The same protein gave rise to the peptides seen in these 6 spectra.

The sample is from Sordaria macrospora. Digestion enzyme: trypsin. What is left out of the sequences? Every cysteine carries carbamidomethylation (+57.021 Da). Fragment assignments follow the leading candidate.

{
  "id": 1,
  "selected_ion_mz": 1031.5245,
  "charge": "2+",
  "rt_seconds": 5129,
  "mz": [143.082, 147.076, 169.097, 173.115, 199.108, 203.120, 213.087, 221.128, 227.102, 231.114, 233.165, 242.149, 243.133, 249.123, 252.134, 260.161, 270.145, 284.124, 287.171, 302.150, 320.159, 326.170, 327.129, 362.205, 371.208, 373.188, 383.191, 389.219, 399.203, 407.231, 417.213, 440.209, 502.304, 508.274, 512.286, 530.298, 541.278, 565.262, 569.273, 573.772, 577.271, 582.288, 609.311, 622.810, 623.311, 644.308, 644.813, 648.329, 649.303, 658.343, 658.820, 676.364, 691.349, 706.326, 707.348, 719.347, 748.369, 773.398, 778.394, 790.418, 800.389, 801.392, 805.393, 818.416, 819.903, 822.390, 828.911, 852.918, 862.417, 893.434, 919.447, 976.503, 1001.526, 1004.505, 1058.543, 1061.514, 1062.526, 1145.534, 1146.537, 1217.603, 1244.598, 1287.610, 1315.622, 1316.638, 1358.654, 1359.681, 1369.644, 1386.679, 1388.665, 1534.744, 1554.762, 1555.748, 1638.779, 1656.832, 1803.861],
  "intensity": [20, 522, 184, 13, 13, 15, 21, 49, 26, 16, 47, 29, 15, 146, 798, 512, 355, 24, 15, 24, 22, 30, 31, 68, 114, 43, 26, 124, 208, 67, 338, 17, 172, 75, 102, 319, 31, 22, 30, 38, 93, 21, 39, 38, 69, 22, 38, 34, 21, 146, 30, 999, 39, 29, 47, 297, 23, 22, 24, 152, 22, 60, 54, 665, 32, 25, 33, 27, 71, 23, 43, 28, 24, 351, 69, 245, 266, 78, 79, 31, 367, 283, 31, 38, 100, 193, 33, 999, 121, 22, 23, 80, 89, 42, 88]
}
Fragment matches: b2+ (143.082), y1+ (147.076), internal AP (169.097), internal PE-CO (199.108), internal PD (213.087), internal TF-CO (221.128), internal PE (227.102), internal TF-H2O (231.114), y2-H2O+ (242.149), y2-NH3+ (243.133), internal TF (249.123), internal PAT-H2O (252.134), y2+ (260.161), internal PAT (270.145), internal APD (284.124), internal ATF-H2O (302.150), internal ATF (320.159), internal PEV (326.170), internal PDN (327.129), internal TFL (362.205), internal GPEV (383.191), y3-H2O+ (389.219), y3+ (407.231), internal PATF (417.213), y4+ (508.274), internal PATFL (530.298), b6-NH3+ (565.262), internal PDNLH (577.271), b6+ (582.288), b12++ (644.308), y6-H2O+ (658.343), y6+ (676.364), a7+ (691.349), b7+ (719.347), a8+ (790.418), b8-NH3+ (801.392), b8+ (818.416), b16-NH3++ (819.903), b17-NH3++ (893.434), a9+ (976.503), y9+ (1001.526), b9+ (1004.505), y10+ (1058.543), b10+ (1061.514), b10+ 13C (1062.526), b12+ (1287.610), b13-NH3+ (1369.644), b13+ (1386.679), b15+ (1554.762), b16-NH3+ (1638.779)
Sequences that fit:
1) AAPDNLHVWGPEVPATFLQ 99%

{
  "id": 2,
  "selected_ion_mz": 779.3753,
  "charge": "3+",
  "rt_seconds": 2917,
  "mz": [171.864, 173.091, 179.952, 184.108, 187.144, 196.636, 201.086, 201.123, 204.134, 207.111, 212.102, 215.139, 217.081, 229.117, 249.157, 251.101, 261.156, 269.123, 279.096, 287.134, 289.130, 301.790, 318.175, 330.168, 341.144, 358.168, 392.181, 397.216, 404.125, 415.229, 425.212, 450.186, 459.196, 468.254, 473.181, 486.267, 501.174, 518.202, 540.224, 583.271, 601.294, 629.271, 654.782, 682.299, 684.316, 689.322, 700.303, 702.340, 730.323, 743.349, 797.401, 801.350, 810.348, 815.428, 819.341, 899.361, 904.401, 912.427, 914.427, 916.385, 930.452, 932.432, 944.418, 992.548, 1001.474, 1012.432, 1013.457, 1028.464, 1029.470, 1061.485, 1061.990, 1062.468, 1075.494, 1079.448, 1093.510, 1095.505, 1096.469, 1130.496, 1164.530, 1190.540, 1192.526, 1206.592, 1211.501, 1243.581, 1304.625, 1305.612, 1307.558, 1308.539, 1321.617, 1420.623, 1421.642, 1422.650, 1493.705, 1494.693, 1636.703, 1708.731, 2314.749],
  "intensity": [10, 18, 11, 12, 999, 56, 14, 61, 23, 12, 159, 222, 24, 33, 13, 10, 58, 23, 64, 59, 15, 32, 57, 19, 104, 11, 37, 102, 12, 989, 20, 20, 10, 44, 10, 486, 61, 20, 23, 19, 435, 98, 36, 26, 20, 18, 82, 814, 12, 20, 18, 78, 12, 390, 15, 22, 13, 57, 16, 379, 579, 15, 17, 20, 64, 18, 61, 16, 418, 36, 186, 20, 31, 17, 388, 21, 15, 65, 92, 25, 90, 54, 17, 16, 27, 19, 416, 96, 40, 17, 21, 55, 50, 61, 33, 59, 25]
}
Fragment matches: internal AT (173.091), internal PN-CO (184.108), a2+ (187.144), internal DI-CO (201.123), y2+ (204.134), internal PN (212.102), b2+ (215.139), internal TD (217.081), internal DI (229.117), internal YD-CO (251.101), y3+ (261.156), internal PGGG (269.123), internal YD (279.096), internal CK (289.130), y4+ (318.175), internal PNE (341.144), internal DIY (392.181), internal NEC (404.125), y5+ (415.229), y6+ (486.267), internal PNEC (501.174), y7+ (601.294), internal PNECK (629.271), internal PNECKA (700.303), y8+ (702.340), y9-H2O+ (797.401), y9+ (815.428), y10-H2O+ (912.427), b8+ (914.427), y10+ (930.452), b18-NH3++ (1001.474), b19-H2O++ (1029.470), y20++ (1061.485), y11-H2O+ (1075.494), y11+ (1093.510), b21++ (1095.505), b10+ (1130.496), y12+ (1206.592), b11+ (1243.581), y13+ (1321.617), y14+ (1422.650), y15+ (1493.705)
Sequences that fit:
1) TLPNECKATDIYDLTDAPGGGK 99%

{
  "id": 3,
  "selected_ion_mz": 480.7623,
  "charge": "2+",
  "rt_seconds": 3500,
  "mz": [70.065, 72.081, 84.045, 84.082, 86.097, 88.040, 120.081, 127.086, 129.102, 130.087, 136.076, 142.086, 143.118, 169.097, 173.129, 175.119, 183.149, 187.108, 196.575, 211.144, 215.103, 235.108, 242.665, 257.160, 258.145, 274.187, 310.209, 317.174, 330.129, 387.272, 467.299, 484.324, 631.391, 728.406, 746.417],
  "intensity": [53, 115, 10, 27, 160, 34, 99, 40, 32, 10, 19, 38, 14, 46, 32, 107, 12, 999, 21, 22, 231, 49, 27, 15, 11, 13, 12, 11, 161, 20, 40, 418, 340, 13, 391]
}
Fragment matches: imm P (70.065), imm V (72.081), imm L/I (86.097), a1+ (88.040), imm F (120.081), y1+ (175.119), internal PI-CO (183.149), a2+ (187.108), internal PI (211.144), b2+ (215.103), y4++ (242.665), y2-NH3+ (257.160), y2+ (274.187), internal PIV (310.209), b3+ (330.129), y3+ (387.272), y4-NH3+ (467.299), y4+ (484.324), y5+ (631.391), y6-H2O+ (728.406), y6+ (746.417)
Sequences that fit:
1) DVDFPIVR 99%

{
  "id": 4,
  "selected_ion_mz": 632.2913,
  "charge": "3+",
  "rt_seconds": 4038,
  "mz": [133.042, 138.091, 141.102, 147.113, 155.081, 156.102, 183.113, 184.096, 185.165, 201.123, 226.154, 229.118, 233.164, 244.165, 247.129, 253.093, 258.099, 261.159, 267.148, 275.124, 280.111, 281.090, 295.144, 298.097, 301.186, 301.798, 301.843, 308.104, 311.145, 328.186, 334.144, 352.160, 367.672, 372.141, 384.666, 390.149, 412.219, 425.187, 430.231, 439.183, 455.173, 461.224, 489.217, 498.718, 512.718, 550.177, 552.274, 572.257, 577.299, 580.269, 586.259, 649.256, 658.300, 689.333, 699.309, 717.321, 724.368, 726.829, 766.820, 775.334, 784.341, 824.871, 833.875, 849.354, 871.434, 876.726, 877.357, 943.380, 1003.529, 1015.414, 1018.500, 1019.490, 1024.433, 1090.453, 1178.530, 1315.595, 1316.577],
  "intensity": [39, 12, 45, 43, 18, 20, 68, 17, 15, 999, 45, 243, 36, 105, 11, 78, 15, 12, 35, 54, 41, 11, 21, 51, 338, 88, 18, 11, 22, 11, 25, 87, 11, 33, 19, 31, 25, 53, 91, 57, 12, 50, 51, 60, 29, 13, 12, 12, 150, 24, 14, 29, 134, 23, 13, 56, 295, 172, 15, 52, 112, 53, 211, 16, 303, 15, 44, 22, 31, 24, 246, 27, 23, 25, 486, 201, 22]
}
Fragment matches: imm C(cam) (133.042), y1+ (147.113), internal GP (155.081), a2+ (201.123), y2-H2O+ (226.154), b2+ (229.118), y2+ (244.165), internal HH-CO (247.129), internal DH (253.093), internal FF-CO (267.148), internal HH (275.124), internal CF-CO (280.111), internal FF (295.144), internal HC (298.097), y3+ (301.186), internal CF (308.104), b3+ (328.186), internal VDH (352.160), internal DHH (390.149), y4-H2O+ (412.219), y4+ (430.231), b7++ (439.183), internal CFF (455.173), internal VDHH (489.217), b8++ (512.718), a5+ (552.274), y5+ (577.299), b5+ (580.269), b9++ (586.259), y10++ (658.300), a6+ (689.333), b6+ (717.321), y6+ (724.368), y11++ (726.829), y12-H2O++ (775.334), y12++ (784.341), y13-H2O++ (824.871), y13++ (833.875), y7+ (871.434), b7+ (877.357), y8+ (1018.500), b8+ (1024.433), y9+ (1178.530), y10+ (1315.595)
Sequences that fit:
1) DLVDHHCFFFFEGPK 99%

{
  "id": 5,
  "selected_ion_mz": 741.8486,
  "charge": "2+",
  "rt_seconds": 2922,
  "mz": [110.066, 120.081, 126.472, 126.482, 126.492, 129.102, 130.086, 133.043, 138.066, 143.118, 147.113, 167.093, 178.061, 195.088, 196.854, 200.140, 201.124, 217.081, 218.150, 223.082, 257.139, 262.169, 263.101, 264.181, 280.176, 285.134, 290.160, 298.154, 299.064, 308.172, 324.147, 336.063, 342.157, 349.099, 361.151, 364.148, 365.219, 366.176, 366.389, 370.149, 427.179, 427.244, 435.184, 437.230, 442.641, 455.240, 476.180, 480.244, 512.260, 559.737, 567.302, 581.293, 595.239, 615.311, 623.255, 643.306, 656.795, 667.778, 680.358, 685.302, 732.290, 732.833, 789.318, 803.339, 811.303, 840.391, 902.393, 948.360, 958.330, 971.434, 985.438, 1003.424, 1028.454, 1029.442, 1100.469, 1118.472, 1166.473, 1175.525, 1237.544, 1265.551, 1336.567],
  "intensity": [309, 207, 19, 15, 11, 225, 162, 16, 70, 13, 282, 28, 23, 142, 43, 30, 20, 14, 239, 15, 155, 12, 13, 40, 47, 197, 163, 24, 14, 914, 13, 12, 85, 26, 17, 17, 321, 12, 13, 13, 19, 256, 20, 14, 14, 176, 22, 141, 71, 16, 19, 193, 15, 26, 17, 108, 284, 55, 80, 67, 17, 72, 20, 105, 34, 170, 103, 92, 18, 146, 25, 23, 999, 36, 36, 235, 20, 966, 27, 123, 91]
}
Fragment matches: imm F (120.081), y1-H2O+ (129.102), y1-NH3+ (130.086), imm C(cam) (133.043), a2+ (143.118), y1+ (147.113), internal GH-CO (167.093), internal GH (195.088), y2-H2O+ (200.140), y2-NH3+ (201.124), internal TD (217.081), y2+ (218.150), internal HF-CO (257.139), internal DF (263.101), a3+ (280.176), internal HF (285.134), b3-H2O+ (290.160), b3+ (308.172), internal GHF (342.157), internal GMC (349.099), internal CVT (361.151), internal TDF (364.148), y3+ (365.219), a4+ (427.244), internal TDFA (435.184), b4-H2O+ (437.230), b4+ (455.240), internal CVTD (476.180), y4+ (480.244), b5+ (512.260), b10++ (559.737), y5+ (581.293), a6+ (615.311), b6+ (643.306), y11++ (656.795), y6+ (680.358), y12++ (685.302), p-H2O++ (732.833), b7+ (803.339), y7+ (840.391), b8+ (902.393), y8+ (971.434), b9-H2O+ (985.438), y9+ (1028.454), b10-H2O+ (1100.469), b10+ (1118.472), y10+ (1175.525), a11+ (1237.544), b11+ (1265.551), b12+ (1336.567)
Sequences that fit:
1) LGHFGMCVTDFAK 99%

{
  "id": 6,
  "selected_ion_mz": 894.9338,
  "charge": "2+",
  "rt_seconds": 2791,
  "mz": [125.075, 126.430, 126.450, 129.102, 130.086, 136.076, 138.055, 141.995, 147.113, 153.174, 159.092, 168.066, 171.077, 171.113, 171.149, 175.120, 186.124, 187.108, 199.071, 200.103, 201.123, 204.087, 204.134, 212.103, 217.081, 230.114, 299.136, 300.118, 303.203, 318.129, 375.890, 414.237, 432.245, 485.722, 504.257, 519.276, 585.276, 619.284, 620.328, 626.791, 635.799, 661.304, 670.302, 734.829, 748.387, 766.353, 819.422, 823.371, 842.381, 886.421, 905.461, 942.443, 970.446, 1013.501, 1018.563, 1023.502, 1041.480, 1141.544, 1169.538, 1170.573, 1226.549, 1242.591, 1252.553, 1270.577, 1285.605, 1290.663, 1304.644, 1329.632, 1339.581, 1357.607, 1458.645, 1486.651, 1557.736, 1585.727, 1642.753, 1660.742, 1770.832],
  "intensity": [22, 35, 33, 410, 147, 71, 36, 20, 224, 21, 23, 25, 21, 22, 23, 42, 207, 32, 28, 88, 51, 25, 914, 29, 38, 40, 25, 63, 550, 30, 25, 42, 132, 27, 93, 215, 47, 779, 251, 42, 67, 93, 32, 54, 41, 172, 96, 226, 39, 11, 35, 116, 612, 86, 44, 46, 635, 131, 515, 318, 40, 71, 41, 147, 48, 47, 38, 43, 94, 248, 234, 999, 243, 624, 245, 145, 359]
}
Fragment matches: y1-H2O+ (129.102), y1-NH3+ (130.086), y1+ (147.113), y2-H2O+ (186.124), y2-NH3+ (187.108), internal SE-H2O (199.071), internal AQ (200.103), y2+ (204.134), internal QT-H2O (212.103), internal SE (217.081), internal QT (230.114), internal TSE-H2O (300.118), y3+ (303.203), internal TSE (318.129), y4-H2O+ (414.237), y4+ (432.245), b8++ (485.722), b4+ (504.257), y5+ (519.276), b10++ (585.276), b5+ (619.284), y6+ (620.328), b11-H2O++ (626.791), b11++ (635.799), b12-H2O++ (670.302), b13-H2O++ (734.829), y7+ (748.387), b6+ (766.353), y8+ (819.422), b7+ (823.371), p-NH3++ (886.421), a8+ (942.443), b8+ (970.446), y10+ (1023.502), b9+ (1041.480), a10+ (1141.544), b10+ (1169.538), y11+ (1170.573), a11+ (1242.591), b11+ (1270.577), y12+ (1285.605), b12+ (1357.607), b13+ (1486.651), a14+ (1557.736), b14+ (1585.727), b15+ (1642.753)
Sequences that fit:
1) RFAEDFGFAQTSEVGK 99%

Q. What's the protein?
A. VOC domain-containing protein (SMACR_03010, A0A8S8ZFN0).

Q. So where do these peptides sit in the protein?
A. RFAEDFGFAQTSEVGK (33-48), TLPNECKATDIYDLTDAPGGGK (91-112), DVDFPIVR (138-145), LGHFGMCVTDFAK (172-184), DLVDHHCFFFFEGPK (220-234), AAPDNLHVWGPEVPATFLQ (309-327).

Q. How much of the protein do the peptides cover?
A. They cover 93 of 327 residues (28%).